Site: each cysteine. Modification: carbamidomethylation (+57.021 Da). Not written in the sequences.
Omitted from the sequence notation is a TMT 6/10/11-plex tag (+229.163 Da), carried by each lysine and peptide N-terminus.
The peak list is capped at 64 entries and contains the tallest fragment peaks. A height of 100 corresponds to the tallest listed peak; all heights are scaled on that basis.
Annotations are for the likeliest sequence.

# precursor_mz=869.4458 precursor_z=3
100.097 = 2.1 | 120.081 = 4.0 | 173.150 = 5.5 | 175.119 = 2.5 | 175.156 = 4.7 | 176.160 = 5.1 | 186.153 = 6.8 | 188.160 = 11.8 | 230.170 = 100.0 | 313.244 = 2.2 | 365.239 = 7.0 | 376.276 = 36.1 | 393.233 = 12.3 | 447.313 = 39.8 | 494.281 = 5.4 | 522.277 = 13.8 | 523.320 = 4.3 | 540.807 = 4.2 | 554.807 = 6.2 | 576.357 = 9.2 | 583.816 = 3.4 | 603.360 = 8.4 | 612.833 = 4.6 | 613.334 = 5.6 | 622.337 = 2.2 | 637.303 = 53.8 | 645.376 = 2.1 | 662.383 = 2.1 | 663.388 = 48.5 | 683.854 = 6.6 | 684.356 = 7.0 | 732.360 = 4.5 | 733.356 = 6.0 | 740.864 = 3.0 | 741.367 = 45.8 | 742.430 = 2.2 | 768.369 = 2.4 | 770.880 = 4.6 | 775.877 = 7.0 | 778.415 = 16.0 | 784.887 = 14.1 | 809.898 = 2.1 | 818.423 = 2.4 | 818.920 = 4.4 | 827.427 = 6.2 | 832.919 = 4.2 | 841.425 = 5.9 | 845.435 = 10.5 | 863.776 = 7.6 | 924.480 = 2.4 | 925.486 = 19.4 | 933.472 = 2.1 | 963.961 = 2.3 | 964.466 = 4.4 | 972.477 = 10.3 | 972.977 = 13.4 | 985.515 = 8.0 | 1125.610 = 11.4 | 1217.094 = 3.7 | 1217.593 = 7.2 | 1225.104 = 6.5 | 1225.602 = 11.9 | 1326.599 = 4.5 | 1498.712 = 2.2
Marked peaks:
376.276  y1
447.313  y2
576.357  y3
663.388  y4
778.415  y5
925.486  y6
1498.712  y12
985.515  y14^2+
393.233  b1
522.277  b2
637.303  b3
554.807  b5^2+
683.854  b8^2+
741.367  b9^2+
784.887  b10^2+
841.425  b11^2+
972.477  b13^2+
645.376  y4-H2O
740.864  y12-H2O^2+
732.360  b9-H2O^2+
775.877  b10-H2O^2+
832.919  b11-NH3^2+
963.961  b13-NH3^2+
365.239  a1
494.281  a2
863.776  prec-NH3^3+
120.081  imm(F)
230.170  whole tag
684.356  b8^2+ iso1
964.466  b13-NH3^2+ iso1
972.977  b13^2+ iso1
Likeliest peptide: YEDNKGSNDSIFDSEAK [99%]
Mods: only the fixed ones
Chemical formula: C104[13C]12H179N24[15N]3O40
Theoretical neutral mass: 2605.3116 Da
Precursor error: +1.5 ppm
Cleavages seen: 13 of 16
Protein match: Cytoplasmic phosphatidylinositol transfer protein 1 (Pitpnc1, Q8K4R4)
Location: 113-129
Neutral mass: 2605.316 Da
Order taken from the database: N4-K5, G6-N8

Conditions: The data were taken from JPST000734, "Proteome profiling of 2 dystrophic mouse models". Sample from Mus musculus. Sample details: strain: C57BL/6 background; material: tibialis anterior muscle; health: mixed: healthy and Duchenne muscular dystrophy models; multiplexed genotypes: wild type, mdx, mdx52 (3 mice each); fraction: IEF fraction 23. Protein cleavage by trypsin. Data were collected with HCD fragmentation on Q Exactive.